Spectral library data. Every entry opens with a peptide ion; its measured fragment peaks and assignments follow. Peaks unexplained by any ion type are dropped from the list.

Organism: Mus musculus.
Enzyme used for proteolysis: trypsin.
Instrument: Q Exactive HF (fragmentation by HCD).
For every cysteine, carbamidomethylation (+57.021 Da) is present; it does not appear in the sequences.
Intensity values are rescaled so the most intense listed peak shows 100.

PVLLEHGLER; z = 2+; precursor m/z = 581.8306
169.13	100	a2
175.12	20	y1
185.16	8	VL-CO internal
195.09	3	HG internal
197.13	84	b2
199.18	11	LL-CO internal
213.16	6	VL internal
227.17	5	LL internal
267.11	3	EH internal
304.16	3	y2
306.16	8	y5^2
310.21	35	b3
361.68	3	y6-H2O^2
370.69	3	y6^2
395.30	3	a4
423.29	4	b4
427.23	8	y7^2
437.21	4	LEHG internal
474.27	24	y4
483.77	15	y8^2
533.30	5	y9^2
552.33	3	b5
594.30	4	y5-NH3
611.32	44	y5
722.36	4	y6-H2O
740.36	43	y6
853.45	49	y7
966.53	59	y8
1065.60	12	y9
Probability: 99%

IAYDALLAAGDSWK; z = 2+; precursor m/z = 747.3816
129.10	24	y1-H2O
130.09	16	y1-NH3
136.08	100	imm(Y)
147.11	27	y1
157.13	42	a2
159.09	23	imm(W)
185.13	52	b2
279.10	22	YD internal
298.21	11	ALL internal
300.15	20	DAL internal
333.19	17	y2
350.13	54	AYD internal
413.24	9	DALL internal
420.22	27	y3
421.17	20	AYDA internal
463.22	17	b4
534.25	16	b5
592.27	27	y5
663.31	37	y6
734.34	63	y7
847.43	56	y8
960.51	27	y9
1031.55	15	y10
1146.58	20	y11
1309.64	14	y12
Probability: 99%